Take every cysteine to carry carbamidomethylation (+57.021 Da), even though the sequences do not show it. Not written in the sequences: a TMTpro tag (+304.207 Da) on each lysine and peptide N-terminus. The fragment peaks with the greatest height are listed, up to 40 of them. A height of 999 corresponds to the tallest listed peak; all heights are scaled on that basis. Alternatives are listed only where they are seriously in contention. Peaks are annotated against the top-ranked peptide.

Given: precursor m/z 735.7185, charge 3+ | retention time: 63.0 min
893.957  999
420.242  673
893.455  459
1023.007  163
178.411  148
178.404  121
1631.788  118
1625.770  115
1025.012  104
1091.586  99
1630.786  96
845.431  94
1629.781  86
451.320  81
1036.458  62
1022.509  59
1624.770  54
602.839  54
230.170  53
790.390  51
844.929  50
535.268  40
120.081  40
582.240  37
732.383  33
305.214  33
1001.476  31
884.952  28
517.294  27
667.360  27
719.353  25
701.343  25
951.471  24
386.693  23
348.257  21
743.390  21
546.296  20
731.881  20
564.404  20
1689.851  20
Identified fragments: no ion series assigned
Putative peptide: none found

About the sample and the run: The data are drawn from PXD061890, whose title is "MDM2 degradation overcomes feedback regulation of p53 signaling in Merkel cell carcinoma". Species: Homo sapiens. Proteins were subjected to digestion with trypsin. Instrument: Orbitrap Fusion Lumos; fragmentation: HCD.